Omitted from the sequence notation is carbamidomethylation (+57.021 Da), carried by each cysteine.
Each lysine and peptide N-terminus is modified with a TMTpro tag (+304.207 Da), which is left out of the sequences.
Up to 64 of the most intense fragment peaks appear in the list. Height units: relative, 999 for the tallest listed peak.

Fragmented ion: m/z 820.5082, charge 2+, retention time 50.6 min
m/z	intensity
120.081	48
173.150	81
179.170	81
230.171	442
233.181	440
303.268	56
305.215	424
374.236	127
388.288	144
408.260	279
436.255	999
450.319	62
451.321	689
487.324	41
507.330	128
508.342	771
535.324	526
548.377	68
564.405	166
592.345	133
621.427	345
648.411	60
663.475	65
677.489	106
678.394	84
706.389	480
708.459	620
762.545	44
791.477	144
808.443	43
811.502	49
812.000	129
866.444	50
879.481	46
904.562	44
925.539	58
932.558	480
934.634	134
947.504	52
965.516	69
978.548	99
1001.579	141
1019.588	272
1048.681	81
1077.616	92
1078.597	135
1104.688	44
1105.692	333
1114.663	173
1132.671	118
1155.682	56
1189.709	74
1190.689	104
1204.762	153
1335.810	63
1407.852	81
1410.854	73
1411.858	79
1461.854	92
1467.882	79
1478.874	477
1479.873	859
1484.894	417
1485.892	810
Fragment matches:
* 451.321 = y1
* 508.342 = y2
* 621.427 = y3
* 708.459 = y4
* 934.634 = y6
* 1105.692 = y8
* 1204.762 = y9
* 436.255 = b1
* 535.324 = b2
* 592.345 = b3
* 706.389 = b4
* 932.558 = b6
* 1019.588 = b7
* 1132.671 = b8
* 1001.579 = b7-H2O
* 1114.663 = b8-H2O
* 408.260 = a1
* 507.330 = a2
* 678.394 = a4
* 904.562 = a6
* 811.502 = precursor-H2O++
* 812.000 = precursor-NH3++
* 305.215 = tag ion
Top hit: MVGNLLSLGK
Confidence: 0.99
Monoisotopic mass: 1638.9988 Da
Share of listed intensity explained: 55%
Bond coverage: 8 of 9
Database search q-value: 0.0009

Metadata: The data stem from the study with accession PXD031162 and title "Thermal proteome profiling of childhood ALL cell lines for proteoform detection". The biological material was derived from Homo sapiens. Recorded for this sample: material: cells; health: childhood B cell precursor acute lymphoblastic leukemia; extract: soluble protein after heat treatment; fraction: 56. Peptides were generated by digestion with trypsin. Which instrument and fragmentation? Q Exactive HF and HCD.